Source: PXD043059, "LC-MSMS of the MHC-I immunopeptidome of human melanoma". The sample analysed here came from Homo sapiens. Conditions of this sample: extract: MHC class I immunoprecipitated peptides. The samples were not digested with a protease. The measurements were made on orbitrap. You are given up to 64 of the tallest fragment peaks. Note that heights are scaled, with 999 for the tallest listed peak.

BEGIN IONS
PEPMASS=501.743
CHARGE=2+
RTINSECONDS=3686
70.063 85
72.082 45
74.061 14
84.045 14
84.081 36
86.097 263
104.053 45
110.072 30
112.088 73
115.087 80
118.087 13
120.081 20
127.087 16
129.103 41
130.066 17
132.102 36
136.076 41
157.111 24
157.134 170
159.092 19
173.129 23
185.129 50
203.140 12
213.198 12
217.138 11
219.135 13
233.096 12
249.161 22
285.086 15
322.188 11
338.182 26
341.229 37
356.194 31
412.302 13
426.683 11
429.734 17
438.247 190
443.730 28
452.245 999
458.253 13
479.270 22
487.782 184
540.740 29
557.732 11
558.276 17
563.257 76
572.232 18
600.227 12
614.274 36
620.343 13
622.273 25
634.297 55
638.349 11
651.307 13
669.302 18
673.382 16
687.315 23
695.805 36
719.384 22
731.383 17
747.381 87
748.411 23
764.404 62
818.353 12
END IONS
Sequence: ALMEAMHTV - firm, 99%
Formula: C42H71N11O13S2
Theoretical neutral mass: 1001.4674 Da
Matched intensity: 23%
Protein: Olfactomedin-like protein 2B (OLFML2B, Q68BL8)
Position in protein: 442-450
Taxon: Homo sapiens
Order taken from the database: A1-L2, A5-M6
Marked peaks: 118.087 (y1) | 219.135 (y2) | 356.194 (y3) | 558.276 (y5) | 687.315 (y6) | 818.353 (y7) | 185.129 (b2) | 338.182 (y3-H2O) | 669.302 (y6-H2O) | 157.134 (a2) | 72.082 (Imm-V) | 74.061 (Imm-T) | 84.045 (Imm-E-H2O) | 86.097 (Imm-L/I) | 104.053 (Imm-M) | 110.072 (Imm-H)